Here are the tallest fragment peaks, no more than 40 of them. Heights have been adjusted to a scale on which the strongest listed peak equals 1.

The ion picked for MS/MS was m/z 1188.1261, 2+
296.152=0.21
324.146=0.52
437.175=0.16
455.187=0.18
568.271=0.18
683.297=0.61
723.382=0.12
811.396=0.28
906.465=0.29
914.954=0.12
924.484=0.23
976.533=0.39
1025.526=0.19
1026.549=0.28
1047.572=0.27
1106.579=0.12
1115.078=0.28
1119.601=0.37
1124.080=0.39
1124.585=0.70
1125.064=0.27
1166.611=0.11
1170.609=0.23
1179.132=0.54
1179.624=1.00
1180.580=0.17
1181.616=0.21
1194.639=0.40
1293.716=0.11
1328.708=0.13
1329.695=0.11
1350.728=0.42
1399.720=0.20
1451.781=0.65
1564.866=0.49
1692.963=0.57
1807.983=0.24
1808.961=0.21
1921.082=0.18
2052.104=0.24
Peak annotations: y7 = 723.382; y9 = 976.533; y10 = 1047.572; y11 = 1194.639; y12 = 1293.716; y13 = 1350.728; y14 = 1451.781; y15 = 1564.866; y16 = 1692.963; y17 = 1807.983; y18 = 1921.082; y19 = 2052.104; y19++ = 1026.549; y20++ = 1119.601; b2 = 324.146; b3 = 455.187; b4 = 568.271; b5 = 683.297; b6 = 811.396; b7 = 924.484; b8 = 1025.526; b10 = 1181.616; b12 = 1399.720; b20++ = 1115.078; b3-H2O = 437.175; b7-H2O = 906.465; a2 = 296.152; prec-H2O++ = 1179.132; prec-NH3++ = 1179.624
What it could be: {"HWMLDKLTGVFAPRPSTGPHK": "99%"}
Elemental formula: C109H167N31O27S | Precursor mass error: +0.3 ppm | Precursor neutral mass: 2374.238 Da | Residues the ladder does not order: P13-R14, P15-H20

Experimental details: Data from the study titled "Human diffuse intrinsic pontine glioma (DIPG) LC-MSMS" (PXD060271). The specimen is from Homo sapiens. Peptides were generated by digestion with trypsin. Mass spectrometer: Q Exactive HF. Fragmentation method: HCD.